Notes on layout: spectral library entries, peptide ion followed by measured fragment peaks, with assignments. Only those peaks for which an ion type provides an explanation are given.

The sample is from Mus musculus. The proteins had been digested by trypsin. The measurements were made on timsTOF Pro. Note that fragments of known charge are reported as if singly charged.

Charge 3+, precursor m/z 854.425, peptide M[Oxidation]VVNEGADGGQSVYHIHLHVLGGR
219.116 2 a2
247.110 3 b2
346.178 10 b3
460.220 3 b4
589.263 8 b5
638.370 2 y6
717.321 1 b7
751.457 2 y7
832.348 1 b8
888.516 3 y8
1001.604 2 y9
1138.657 2 y10
1143.464 1 b12-H2O
1301.718 3 y11
1487.820 2 y13
1672.897 1 y15
1729.920 11 y16
1844.946 10 y17
1915.987 7 y18
1955.988 1 y19-NH3
1973.006 31 y19
2084.036 2 y20-H2O
2102.048 15 y20
2199.068 2 y21-NH3
2216.091 43 y21
2297.139 1 y22-H2O
2298.137 3 y22-NH3
2315.158 36 y22
2414.230 2 y23
2561.263 100 p
Confidence in the match: 99%